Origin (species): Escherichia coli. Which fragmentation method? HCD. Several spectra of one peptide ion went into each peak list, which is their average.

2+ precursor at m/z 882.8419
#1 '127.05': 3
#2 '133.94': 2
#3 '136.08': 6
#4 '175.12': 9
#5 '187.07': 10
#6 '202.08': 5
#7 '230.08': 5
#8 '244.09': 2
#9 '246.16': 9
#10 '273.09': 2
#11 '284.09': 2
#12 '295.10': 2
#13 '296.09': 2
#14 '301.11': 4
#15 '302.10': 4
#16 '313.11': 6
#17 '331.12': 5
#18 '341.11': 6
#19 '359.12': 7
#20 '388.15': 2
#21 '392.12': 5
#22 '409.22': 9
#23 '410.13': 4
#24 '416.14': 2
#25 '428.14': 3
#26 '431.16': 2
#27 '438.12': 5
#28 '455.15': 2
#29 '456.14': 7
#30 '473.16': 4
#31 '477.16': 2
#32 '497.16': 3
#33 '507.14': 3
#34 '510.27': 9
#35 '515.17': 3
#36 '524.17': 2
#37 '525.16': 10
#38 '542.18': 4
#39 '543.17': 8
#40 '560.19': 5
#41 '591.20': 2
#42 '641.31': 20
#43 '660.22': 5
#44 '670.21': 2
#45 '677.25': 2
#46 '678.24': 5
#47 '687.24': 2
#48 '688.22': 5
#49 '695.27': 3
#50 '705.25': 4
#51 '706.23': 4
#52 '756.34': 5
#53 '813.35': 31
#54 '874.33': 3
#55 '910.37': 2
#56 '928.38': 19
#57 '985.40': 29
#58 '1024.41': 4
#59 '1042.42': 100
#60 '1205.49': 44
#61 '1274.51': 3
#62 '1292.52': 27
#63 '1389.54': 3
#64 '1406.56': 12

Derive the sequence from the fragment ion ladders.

From precursor m/z 882.8419 and charge 2+, the neutral mass comes to 1763.669 Da.

From the C-terminus, the y series, with water plus one proton (19.018) as its origin:
y1 175.12: +156.10 = R
y2 246.16: +71.04 = A
y3 409.22: +163.06 = Y
y4 510.27: +101.05 = T
y5 641.31: +131.04 = M
y6 756.34: +115.03 = D
y7 813.35: +57.01 = G
y8 928.38: +115.03 = maybe D
y9 985.40: +57.02 = G
y10 1042.42: +57.02 = G
y11 1205.49: +163.07 = Y
y12 1292.52: +87.03 = S
y13 1406.56: +114.04 = N
Last y ion to whole peptide (MH+): 358.12 = an unassigned stretch

b series, read from the N-terminus, starting from a proton (1.007):
b 230.08: +229.07 = possibly D + N (order not shown)
b 359.12: +129.04 = E
b 473.16: +114.04 = N
b 560.19: +87.03 = S

That gives <229.07>ENSYGG<115.03>GDMTYAR; these steps do not settle the rest.

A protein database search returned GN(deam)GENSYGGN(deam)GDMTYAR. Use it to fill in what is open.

GN(deam)G weighs 229.070, for the gap of 229.07.
N(deam) weighs 115.027, for the gap of 115.03.
Whole peptide: calculated 1763.669 Da, measured 1763.669.

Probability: 99%
Matched peaks: 136.08 (imm(Y)) | 175.12 (y1) | 187.07 (int(GE)) | 202.08 (a3) | 230.08 (b3) | 244.09 (int(EN)) | 246.16 (y2) | 284.09 (int(N(deam)GE-18)) | 301.11 (int(GEN)) | 302.10 (int(N(deam)GE)) | 331.12 (a4) | 341.11 (b4-18) | 359.12 (b4) | 388.15 (int(GENS)) | 409.22 (y3) | 416.14 (int(N(deam)GEN)) | 455.15 (b5-18) | 456.14 (b5-17) | 473.16 (b5) | 510.27 (y4) | 542.18 (b6-18) | 543.17 (b6-17) | 560.19 (b6) | 641.31 (y5) | 695.27 (y13-17^2) | 705.25 (b7-18) | 706.23 (b7-17) | 756.34 (y6) | 813.35 (y7) | 874.33 (precursor-17^2) | 910.37 (y8-18) | 928.38 (y8) | 985.40 (y9) | 1024.41 (y10-18) | 1042.42 (y10) | 1205.49 (y11) | 1274.51 (y12-18) | 1292.52 (y12) | 1389.54 (y13-17) | 1406.56 (y13)